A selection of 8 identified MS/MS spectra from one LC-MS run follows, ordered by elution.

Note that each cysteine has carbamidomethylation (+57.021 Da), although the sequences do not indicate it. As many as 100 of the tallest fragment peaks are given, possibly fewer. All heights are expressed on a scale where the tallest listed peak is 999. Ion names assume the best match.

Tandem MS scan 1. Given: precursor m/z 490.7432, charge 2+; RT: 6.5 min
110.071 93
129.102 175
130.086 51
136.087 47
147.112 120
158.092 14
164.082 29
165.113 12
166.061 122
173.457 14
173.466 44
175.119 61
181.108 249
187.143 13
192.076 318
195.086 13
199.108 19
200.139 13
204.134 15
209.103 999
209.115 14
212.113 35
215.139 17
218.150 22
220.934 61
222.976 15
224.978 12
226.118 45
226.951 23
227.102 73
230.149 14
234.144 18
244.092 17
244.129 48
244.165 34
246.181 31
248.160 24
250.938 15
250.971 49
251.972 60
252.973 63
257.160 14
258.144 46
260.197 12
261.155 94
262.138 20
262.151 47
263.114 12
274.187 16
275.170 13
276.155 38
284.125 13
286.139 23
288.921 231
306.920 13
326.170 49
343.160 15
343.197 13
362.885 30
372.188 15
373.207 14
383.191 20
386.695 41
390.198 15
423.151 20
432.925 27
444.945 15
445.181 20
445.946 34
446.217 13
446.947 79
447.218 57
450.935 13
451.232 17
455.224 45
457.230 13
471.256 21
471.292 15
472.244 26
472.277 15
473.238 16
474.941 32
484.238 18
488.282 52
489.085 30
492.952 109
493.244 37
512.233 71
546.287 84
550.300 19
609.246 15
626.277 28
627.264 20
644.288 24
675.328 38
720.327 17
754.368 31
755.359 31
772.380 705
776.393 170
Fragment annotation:
147.112,y1 +K
261.155,y2 +N
390.198,y3 +E
447.218,y4 +G
546.287,y5 +V
675.328,y6 +E
772.380,y7 +P
386.695,y7^2
455.224,y8^2 +H
209.103,b2 +AH
720.327,b7
129.102,y1-H2O
130.086,y1-NH3
244.129,y2-NH3
372.188,y3-H2O
754.368,y7-H2O
755.359,y7-NH3
446.217,y8-H2O^2
181.108,a2
199.108,int. PE-CO
227.102,int. PE
244.092,int. EN
286.139,int. EVG
326.170,int. PEV
383.191,int. PEVG
512.233,int. PEVGE
626.277,int. PEVGEN
110.071,immonium H
Proposed peptide: AHPEVGENK, 0.99
Molecular formula: C41H65N13O15

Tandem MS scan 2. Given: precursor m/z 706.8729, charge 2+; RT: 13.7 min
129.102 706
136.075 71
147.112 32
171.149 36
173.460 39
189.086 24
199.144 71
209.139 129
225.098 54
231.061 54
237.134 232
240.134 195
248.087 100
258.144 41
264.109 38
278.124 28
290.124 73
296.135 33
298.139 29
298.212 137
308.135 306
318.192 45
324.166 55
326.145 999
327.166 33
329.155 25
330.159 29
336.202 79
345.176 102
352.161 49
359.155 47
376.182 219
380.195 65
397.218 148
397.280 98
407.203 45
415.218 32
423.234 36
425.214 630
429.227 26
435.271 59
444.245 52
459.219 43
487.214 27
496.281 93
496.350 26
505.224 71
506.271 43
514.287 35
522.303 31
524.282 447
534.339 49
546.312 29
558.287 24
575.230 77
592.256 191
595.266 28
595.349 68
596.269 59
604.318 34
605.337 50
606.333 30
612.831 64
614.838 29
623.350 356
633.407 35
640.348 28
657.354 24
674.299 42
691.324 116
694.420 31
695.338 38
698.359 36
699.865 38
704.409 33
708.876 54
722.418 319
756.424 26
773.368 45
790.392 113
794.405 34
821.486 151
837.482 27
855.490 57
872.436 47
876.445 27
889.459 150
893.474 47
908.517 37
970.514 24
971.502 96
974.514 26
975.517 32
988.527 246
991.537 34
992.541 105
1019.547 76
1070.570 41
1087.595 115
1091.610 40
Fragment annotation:
248.087,y2 +ND
376.182,y3 +K
505.224,y4 +E
592.256,y5 +S
691.324,y6 +V
790.392,y7 +V
889.459,y8 +V
988.527,y9 +V
1087.595,y10 +V
612.831,y11^2 +H
189.086,b2 +TS
326.145,b3 +H
425.214,b4 +V
524.282,b5 +V
623.350,b6 +V
722.418,b7 +V
821.486,b8 +V
908.517,b9 +S
640.348,b12^2 +EKN
231.061,y2-NH3
359.155,y3-NH3
487.214,y4-H2O
575.230,y5-NH3
674.299,y6-NH3
773.368,y7-NH3
872.436,y8-NH3
970.514,y9-H2O
971.502,y9-NH3
1070.570,y10-NH3
604.318,y11-NH3^2
308.135,b3-H2O
407.203,b4-H2O
506.271,b5-H2O
605.337,b6-H2O
704.409,b7-H2O
1019.547,b10-H2O
397.218,a4
694.420,a7
698.359,prec-NH3^2
171.149,int. VV-CO
199.144,int. VV
209.139,int. HV-CO
225.098,int. SH
237.134,int. HV
240.134,int. EK-H2O
258.144,int. EK
298.212,int. VVV
324.166,int. SHV
327.166,int. SEK-H2O
336.202,int. HVV
345.176,int. SEK
397.280,int. VVVV
415.218,int. VVSE
423.234,int. SHVV
435.271,int. HVVV
444.245,int. VSEK
459.219,int. SEKN
Proposed peptide: TSHVVVVVSEKND, 0.99
Molecular formula: C60H101N17O22

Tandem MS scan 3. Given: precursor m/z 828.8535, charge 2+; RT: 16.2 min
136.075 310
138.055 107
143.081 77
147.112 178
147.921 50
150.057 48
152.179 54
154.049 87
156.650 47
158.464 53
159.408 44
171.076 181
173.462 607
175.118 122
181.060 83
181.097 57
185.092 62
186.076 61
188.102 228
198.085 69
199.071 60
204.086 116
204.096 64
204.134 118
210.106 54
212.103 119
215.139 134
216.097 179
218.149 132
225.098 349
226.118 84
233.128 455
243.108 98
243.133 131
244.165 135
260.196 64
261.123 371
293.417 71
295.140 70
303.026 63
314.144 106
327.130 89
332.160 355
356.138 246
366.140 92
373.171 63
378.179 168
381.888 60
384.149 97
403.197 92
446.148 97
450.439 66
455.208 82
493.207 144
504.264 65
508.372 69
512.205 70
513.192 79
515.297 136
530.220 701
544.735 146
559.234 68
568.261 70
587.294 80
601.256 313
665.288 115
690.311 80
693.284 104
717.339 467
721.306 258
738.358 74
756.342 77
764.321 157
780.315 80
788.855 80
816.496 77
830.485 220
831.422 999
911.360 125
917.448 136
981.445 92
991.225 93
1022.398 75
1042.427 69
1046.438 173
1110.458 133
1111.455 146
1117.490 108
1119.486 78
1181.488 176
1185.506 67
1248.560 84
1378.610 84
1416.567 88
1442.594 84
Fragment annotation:
147.112,y1 +K
218.149,y2 +A
378.179,y3 +C
493.207,y4 +D
693.284,y6 +AE
764.321,y7 +A
1110.458,y10 +SQM
1181.488,y11 +A
721.306,y13^2 +PY
216.097,b2 +NT
198.085,b2-H2O
199.071,b2-NH3
295.140,b3-H2O
530.220,b5-NH3
188.102,a2
332.160,int. PYA
136.075,immonium Y
1111.455,y10 iso1
Proposed peptide: NTPYASQMAAEDCAK, 0.99
Molecular formula: C67H105N19O26S2

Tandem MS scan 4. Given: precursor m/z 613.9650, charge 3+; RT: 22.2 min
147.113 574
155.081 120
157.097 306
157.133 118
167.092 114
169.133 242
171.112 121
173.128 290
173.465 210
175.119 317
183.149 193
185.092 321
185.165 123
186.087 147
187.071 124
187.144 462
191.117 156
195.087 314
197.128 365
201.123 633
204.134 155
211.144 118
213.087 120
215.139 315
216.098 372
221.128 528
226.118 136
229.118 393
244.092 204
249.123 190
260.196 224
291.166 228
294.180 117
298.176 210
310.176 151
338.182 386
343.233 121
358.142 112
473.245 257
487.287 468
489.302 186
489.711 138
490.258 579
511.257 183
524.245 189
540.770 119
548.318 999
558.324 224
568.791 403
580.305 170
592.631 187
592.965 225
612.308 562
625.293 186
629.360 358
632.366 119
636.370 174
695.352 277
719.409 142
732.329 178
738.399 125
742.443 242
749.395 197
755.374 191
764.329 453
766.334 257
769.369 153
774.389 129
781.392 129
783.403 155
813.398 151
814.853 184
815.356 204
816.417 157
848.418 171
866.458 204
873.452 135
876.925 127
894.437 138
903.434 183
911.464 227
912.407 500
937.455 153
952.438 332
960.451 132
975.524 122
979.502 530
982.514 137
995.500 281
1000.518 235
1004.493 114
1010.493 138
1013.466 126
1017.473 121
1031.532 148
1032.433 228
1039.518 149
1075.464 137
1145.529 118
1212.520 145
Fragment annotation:
175.119,y1 +R
338.182,y2 +Y
548.318,y4 +PL
695.352,y5 +M[+15.9949]
937.455,y8 +GGQ
848.418,y15^2
876.925,y16^2 +G
216.098,b3 +SGA
473.245,b5 +TR
774.389,b8 +PGF
903.434,b9 +E
960.451,b10 +G
1017.473,b11 +G
1145.529,b12 +Q
873.452,y8-CH4SO
816.417,y15-CH4SO^2
592.631,prec-CH4SO^3
592.965,prec-CH4SO^3 iso1
Proposed peptide: SGATRPGFEGGQM[+15.9949]PLYR, 0.99
Molecular formula: C79H122N24O25S
Another precursor seems to contribute: EDKELHDEVIAAPVSGK, charge 3, m/z 612.98; its peaks: y1 147.113, y2 204.134, y3 291.166, y5 487.287, y6 558.324, y7 629.360, y8 742.443

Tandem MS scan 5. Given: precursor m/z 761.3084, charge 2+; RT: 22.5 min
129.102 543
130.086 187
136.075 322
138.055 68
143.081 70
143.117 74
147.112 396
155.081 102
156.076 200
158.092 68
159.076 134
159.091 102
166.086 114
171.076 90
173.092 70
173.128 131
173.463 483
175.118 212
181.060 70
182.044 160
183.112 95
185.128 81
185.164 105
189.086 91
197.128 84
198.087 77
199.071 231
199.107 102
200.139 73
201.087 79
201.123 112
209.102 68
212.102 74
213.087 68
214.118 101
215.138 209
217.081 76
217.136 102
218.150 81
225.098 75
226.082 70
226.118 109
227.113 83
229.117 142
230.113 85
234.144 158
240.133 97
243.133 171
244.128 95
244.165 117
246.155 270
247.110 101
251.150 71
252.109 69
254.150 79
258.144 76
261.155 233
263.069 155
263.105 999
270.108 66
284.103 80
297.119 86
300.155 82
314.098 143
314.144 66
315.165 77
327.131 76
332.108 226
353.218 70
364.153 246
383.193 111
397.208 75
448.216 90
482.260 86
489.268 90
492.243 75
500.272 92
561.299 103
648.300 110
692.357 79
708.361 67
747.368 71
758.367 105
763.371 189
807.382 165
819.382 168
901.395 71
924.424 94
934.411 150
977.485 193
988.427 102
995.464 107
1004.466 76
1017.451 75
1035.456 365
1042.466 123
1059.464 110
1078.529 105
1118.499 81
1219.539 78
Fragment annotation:
147.112,y1 +K
234.144,y2 +S
397.208,y3 +Y
901.395,y7
988.427,y8 +S
1059.464,y9 +A
217.081,b2 +DT
332.108,b3 +D
129.102,y1-H2O
130.086,y1-NH3
924.424,y8-CH4SO
995.464,y9-CH4SO
199.071,b2-H2O
314.098,b3-H2O
189.086,a2
136.075,immonium Y
Proposed peptide: DTDMASEM[+15.9949]VEYSK, 0.99
Molecular formula: C61H96N14O27S2

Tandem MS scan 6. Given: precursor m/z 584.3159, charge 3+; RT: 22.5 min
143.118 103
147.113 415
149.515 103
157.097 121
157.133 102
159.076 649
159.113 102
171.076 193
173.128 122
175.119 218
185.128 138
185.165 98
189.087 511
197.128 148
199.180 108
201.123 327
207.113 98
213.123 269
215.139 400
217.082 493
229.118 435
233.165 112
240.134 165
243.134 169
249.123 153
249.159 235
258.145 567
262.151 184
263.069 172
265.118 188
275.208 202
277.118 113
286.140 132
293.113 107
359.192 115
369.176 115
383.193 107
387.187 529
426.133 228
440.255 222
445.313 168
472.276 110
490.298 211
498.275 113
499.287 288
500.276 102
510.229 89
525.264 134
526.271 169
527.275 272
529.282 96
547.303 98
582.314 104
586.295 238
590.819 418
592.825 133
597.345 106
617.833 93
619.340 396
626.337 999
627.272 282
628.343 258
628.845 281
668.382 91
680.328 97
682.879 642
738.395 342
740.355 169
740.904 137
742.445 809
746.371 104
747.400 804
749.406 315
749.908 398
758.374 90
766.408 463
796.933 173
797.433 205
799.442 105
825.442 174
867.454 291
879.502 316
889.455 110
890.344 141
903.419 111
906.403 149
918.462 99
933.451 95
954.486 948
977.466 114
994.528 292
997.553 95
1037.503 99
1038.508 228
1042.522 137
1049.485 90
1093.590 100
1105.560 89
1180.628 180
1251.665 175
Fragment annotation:
147.113,y1 +K
275.208,y2 +K
445.313,y4 +GL
742.445,y7 +PAE
879.502,y8 +H
440.255,y8^2
994.528,y9 +D
1093.590,y10 +V
547.303,y10^2
1180.628,y11 +S
590.819,y11^2
1251.665,y12 +A
626.337,y12^2
682.879,y13^2 +I
747.400,y14^2 +E
796.933,y15^2 +V
825.442,y16^2 +G
159.076,b2 +TG
258.145,b3 +V
387.187,b4 +E
738.395,y14-H2O^2
240.134,b3-H2O
369.176,b4-H2O
359.192,a4
286.140,int. GVE
797.433,y15^2 iso1
Proposed peptide: TGVEIASVDHPAEGLKK, 0.99
Molecular formula: C76H127N21O26

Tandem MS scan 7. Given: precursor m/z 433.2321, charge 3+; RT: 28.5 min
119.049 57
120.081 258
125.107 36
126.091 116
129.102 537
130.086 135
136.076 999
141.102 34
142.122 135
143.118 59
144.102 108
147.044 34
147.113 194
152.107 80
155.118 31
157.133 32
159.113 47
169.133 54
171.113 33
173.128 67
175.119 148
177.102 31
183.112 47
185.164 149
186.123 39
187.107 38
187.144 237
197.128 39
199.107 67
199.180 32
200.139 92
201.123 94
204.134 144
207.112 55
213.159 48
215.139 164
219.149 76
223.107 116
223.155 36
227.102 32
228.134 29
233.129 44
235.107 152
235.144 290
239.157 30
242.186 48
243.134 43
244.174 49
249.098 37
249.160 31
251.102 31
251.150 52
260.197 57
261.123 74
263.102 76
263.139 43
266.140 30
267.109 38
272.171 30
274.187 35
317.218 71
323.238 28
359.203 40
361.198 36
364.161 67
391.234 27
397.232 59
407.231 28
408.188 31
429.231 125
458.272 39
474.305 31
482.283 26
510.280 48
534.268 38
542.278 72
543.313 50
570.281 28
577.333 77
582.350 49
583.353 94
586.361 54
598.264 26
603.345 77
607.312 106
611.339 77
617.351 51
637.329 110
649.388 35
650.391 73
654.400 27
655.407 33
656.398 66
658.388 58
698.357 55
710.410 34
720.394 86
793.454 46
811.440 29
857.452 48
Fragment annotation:
147.113,y1 +K
260.197,y2 +I
407.231,y3 +M[+15.9949]
607.312,y5 +AE
720.394,y6 +L
857.452,y7 +H
429.231,y7^2
542.278,y9^2 +PE
215.139,b2 +LT
129.102,y1-H2O
130.086,y1-NH3
242.186,y2-H2O
543.313,y5-CH4SO
656.398,y6-CH4SO
793.454,y7-CH4SO
397.232,y7-CH4SO^2
510.280,y9-CH4SO^2
197.128,b2-H2O
187.144,a2
Proposed peptide: LTPEHLAEM[+15.9949]IK, 0.99
Molecular formula: C57H96N14O18S

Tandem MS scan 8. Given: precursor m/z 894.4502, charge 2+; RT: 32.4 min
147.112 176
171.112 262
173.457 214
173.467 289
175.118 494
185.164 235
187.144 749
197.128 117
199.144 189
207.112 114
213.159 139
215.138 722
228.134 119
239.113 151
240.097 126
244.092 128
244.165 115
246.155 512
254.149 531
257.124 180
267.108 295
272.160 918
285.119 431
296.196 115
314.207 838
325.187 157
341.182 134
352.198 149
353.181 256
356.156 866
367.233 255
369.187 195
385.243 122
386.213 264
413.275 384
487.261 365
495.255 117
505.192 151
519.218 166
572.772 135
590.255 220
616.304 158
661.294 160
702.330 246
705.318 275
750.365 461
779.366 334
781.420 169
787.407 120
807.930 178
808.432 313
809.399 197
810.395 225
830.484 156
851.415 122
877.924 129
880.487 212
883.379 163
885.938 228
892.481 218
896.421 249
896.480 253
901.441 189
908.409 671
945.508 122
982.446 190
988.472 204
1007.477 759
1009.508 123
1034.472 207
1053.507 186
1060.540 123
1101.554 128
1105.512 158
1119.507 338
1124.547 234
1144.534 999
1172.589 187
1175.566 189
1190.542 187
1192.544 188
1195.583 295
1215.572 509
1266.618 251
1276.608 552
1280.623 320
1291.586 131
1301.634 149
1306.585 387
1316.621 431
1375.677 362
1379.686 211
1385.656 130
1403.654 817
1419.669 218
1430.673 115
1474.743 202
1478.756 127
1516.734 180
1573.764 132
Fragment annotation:
175.118,y1 +R
386.213,y3 +PN
487.261,y4 +T
616.304,y5 +E
779.366,y6 +Y
908.409,y7 +E
1007.477,y8 +V
1144.534,y9 +H
572.772,y9^2
1215.572,y10 +A
1316.621,y11 +T
1403.654,y12 +S
702.330,y12^2
1516.734,y13 +I
809.399,y14^2 +T
171.112,b2 +GI
272.160,b3 +T
385.243,b4 +I
781.420,b8
880.487,b9 +V
1172.589,b11 +EY
1301.634,b12 +E
750.365,b14^2 +TP
369.187,y3-NH3
254.149,b3-H2O
367.233,b4-H2O
244.165,a3
885.938,prec-NH3^2
Proposed peptide: GITISTAHVEYETPNR, 0.99
Molecular formula: C77H122N22O27
Another precursor seems to contribute: VLGSQEALSPVHYEEK, charge 2, m/z 893.46; its peaks: y1 147.112, b2 213.159, y5 705.318, y7 901.441, y8 988.472, y9 1101.554

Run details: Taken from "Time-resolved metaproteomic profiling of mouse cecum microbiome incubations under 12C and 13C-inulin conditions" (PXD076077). Cecal microbial cells incubated anaerobically at 37 °C in 10-fold diluted Gifu medium with 4 g/l inulin or U-13C-inulin; proteins trypsin-digested; label-free DDA LC-MS/MS on Orbitrap Fusion. The protease here was trypsin. Precursors were fragmented using HCD; instrument: Orbitrap Fusion.